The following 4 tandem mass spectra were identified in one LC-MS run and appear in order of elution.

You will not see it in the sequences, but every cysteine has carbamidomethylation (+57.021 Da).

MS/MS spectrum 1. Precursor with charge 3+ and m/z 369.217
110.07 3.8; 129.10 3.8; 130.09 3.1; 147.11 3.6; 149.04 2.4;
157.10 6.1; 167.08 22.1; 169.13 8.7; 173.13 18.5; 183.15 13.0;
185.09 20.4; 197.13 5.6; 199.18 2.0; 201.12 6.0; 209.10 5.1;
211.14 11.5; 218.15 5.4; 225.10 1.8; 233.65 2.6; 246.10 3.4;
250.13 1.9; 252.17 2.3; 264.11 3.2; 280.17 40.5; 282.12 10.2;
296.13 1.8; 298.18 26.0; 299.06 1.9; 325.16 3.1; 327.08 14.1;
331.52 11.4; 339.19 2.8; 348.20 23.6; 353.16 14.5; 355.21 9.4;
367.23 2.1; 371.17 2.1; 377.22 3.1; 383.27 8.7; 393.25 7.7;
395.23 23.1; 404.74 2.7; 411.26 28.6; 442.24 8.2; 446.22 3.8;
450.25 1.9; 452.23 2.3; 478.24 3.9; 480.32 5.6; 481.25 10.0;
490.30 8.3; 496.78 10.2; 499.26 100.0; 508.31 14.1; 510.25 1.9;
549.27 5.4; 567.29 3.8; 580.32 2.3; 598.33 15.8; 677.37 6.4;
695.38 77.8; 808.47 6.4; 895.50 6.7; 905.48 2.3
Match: LPSLPVGSHAK (confidence 0.99)
Molecular formula: C50H84N14O14
Monoisotopic mass: 1104.6291 Da
Bond coverage: 10 of 10
Taxon: Homo sapiens
Stretches of unproven order: none
Ion assignments: [(147.11, "y1 +K"), (218.15, "y2 +A"), (355.21, "y3 +H"), (442.24, "y4 +S"), (499.26, "y5 +G"), (250.13, "y5^2+"), (598.33, "y6 +V"), (695.38, "y7 +P"), (348.20, "y7^2+"), (808.47, "y8 +L"), (404.74, "y8^2+"), (895.50, "y9 +S"), (496.78, "y10^2+ +P"), (331.52, "y10^3+"), (211.14, "b2 +LP"), (298.18, "b3 +S"), (411.26, "b4 +L"), (508.31, "b5 +P"), (129.10, "y1-H2O"), (130.09, "y1-NH3"), (201.12, "y2-NH3"), (481.25, "y5-H2O"), (580.32, "y6-H2O"), (677.37, "y7-H2O"), (339.19, "y7-H2O^2+"), (280.17, "b3-H2O"), (393.25, "b4-H2O"), (490.30, "b5-H2O"), (183.15, "a2"), (383.27, "a4"), (157.10, "int VG"), (167.08, "int PS-H2O"), (169.13, "int PV-CO"), (185.09, "int PS"), (197.13, "int PV"), (209.10, "int HA"), (225.10, "int SH"), (264.11, "int GSH-H2O"), (282.12, "int GSH"), (296.13, "int SHA"), (353.16, "int GSHA"), (367.23, "int LPVG"), (395.23, "int PSLP"), (478.24, "int PVGSH"), (549.27, "int PVGSHA"), (110.07, "immonium H")]

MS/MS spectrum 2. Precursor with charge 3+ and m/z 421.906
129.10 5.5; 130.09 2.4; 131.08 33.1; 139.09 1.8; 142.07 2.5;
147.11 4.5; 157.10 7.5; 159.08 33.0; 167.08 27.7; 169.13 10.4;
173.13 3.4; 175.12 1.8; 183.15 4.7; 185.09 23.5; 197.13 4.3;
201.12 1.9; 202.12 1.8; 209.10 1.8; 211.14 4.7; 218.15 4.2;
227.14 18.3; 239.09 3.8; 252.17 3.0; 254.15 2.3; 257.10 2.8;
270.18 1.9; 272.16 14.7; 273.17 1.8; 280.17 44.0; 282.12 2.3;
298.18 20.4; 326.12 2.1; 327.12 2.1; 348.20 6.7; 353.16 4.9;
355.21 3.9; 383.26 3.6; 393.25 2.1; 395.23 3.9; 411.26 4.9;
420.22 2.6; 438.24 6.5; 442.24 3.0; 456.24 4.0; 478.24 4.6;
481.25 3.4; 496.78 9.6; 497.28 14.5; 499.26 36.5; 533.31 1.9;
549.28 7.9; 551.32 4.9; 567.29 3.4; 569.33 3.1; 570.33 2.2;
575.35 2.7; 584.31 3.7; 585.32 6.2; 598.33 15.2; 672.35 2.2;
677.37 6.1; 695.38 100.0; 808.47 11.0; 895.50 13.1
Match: SALPSLPVGSHAK (confidence 0.99)
Molecular formula: C56H94N16O17
Monoisotopic mass: 1262.6983 Da
Bond coverage: 11 of 12
Taxon: Homo sapiens
Stretches of unproven order: S1-A2
Ion assignments: [(147.11, "y1 +K"), (218.15, "y2 +A"), (355.21, "y3 +H"), (442.24, "y4 +S"), (499.26, "y5 +G"), (598.33, "y6 +V"), (695.38, "y7 +P"), (348.20, "y7^2+"), (808.47, "y8 +L"), (895.50, "y9 +S"), (496.78, "y10^2+ +P"), (159.08, "b2 +SA"), (272.16, "b3 +L"), (456.24, "b5 +PS"), (569.33, "b6 +L"), (129.10, "y1-H2O"), (130.09, "y1-NH3"), (201.12, "y2-NH3"), (481.25, "y5-H2O"), (677.37, "y7-H2O"), (254.15, "b3-H2O"), (438.24, "b5-H2O"), (551.32, "b6-H2O"), (131.08, "a2"), (157.10, "int VG"), (167.08, "int PS-H2O"), (169.13, "int PV-CO"), (183.15, "int LP-CO"), (185.09, "int PS"), (197.13, "int PV"), (209.10, "int HA"), (211.14, "int LP"), (280.17, "int LPS-H2O"), (282.12, "int GSH"), (298.18, "int LPS"), (353.16, "int GSHA"), (395.23, "int PSLP"), (411.26, "int LPSL"), (478.24, "int PVGSH"), (549.28, "int PVGSHA")]

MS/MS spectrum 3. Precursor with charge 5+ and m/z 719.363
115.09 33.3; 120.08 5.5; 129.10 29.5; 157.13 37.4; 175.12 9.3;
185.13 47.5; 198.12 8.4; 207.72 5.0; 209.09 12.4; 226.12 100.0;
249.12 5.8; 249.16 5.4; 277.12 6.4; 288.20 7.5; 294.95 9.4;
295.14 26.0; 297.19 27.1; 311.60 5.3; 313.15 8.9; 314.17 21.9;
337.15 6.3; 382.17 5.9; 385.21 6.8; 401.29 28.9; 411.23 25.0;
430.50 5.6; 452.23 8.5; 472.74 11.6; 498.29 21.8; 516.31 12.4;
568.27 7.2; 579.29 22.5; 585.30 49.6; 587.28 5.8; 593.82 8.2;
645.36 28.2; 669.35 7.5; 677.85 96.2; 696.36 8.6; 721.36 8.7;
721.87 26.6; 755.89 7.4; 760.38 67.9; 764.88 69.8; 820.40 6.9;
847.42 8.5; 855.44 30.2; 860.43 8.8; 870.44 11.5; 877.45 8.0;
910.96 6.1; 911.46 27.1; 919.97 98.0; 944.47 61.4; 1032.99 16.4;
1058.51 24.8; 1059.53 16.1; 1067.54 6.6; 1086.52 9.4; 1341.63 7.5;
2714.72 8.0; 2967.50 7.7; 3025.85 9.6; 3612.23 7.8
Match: (+42.01)-LELASQANRKEEEAVEPQSSPAKNPSDEDLLR (confidence 0.90)
Molecular formula: C150H246N44O58
Monoisotopic mass: 3591.7653 Da
Bond coverage: 13 of 31
Taxon: Homo sapiens
Stretches of unproven order: L1-E16, P17-Q18, P21-K23
Ion assignments: [(175.12, "y1 +R"), (288.20, "y2 +L"), (401.29, "y3 +L"), (516.31, "y4 +D"), (645.36, "y5 +E"), (760.38, "y6 +D"), (847.42, "y7 +S"), (944.47, "y8 +P"), (472.74, "y8^2+"), (1058.51, "y9 +N"), (677.85, "y12^2+ +PAK"), (452.23, "y12^3+"), (721.36, "y13^2+ +S"), (764.88, "y14^2+ +S"), (585.30, "y16^3+ +PQ"), (820.40, "y15-NH3^2+"), (911.46, "b16-H2O^2+"), (157.13, "int LA-CO"), (185.13, "int LA"), (198.12, "int PQ-CO"), (226.12, "int PQ"), (295.14, "int PQS-H2O"), (297.19, "int PAK"), (313.15, "int PQS"), (314.17, "int ELA"), (411.23, "int PAKN"), (568.27, "int PQSSPA")]

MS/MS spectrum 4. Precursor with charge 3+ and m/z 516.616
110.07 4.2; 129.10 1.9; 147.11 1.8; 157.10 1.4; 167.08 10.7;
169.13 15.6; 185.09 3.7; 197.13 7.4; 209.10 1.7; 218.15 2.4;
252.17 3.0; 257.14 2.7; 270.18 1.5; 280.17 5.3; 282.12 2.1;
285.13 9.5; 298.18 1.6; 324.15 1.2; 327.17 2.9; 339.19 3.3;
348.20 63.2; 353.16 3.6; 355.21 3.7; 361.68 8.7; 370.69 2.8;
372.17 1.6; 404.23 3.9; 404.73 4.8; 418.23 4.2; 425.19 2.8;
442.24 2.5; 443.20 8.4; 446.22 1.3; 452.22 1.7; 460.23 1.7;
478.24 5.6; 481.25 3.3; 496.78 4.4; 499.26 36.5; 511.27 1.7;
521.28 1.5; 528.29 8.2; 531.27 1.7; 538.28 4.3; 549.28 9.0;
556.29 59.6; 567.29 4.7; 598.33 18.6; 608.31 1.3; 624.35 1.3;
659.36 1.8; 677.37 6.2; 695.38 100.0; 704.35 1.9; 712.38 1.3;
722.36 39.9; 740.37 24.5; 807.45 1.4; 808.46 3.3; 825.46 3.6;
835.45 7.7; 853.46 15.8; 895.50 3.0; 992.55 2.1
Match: HFSALPSLPVGSHAK (confidence 0.99)
Molecular formula: C71H110N20O19
Monoisotopic mass: 1546.8256 Da
Bond coverage: 13 of 14
Taxon: Homo sapiens
Stretches of unproven order: H1-F2
Ion assignments: [(147.11, "y1 +K"), (218.15, "y2 +A"), (355.21, "y3 +H"), (442.24, "y4 +S"), (499.26, "y5 +G"), (598.33, "y6 +V"), (695.38, "y7 +P"), (348.20, "y7^2+"), (808.46, "y8 +L"), (404.73, "y8^2+"), (895.50, "y9 +S"), (992.55, "y10 +P"), (496.78, "y10^2+"), (285.13, "b2 +HF"), (372.17, "b3 +S"), (443.20, "b4 +A"), (556.29, "b5 +L"), (327.17, "b6^2+ +P"), (740.37, "b7 +S"), (370.69, "b7^2+"), (853.46, "b8 +L"), (129.10, "y1-H2O"), (481.25, "y5-H2O"), (677.37, "y7-H2O"), (339.19, "y7-H2O^2+"), (425.19, "b4-H2O"), (538.28, "b5-H2O"), (722.36, "b7-H2O"), (361.68, "b7-H2O^2+"), (835.45, "b8-H2O"), (418.23, "b8-H2O^2+"), (257.14, "a2"), (528.29, "a5"), (712.38, "a7"), (825.46, "a8"), (157.10, "int VG"), (167.08, "int PS-H2O"), (169.13, "int PV-CO"), (185.09, "int PS"), (197.13, "int PV"), (209.10, "int HA"), (280.17, "int LPS-H2O"), (282.12, "int GSH"), (298.18, "int LPS"), (353.16, "int GSHA"), (478.24, "int PVGSH"), (549.28, "int PVGSHA"), (110.07, "immonium H")]

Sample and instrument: Sample species: Homo sapiens. Ions fragmented via HCD.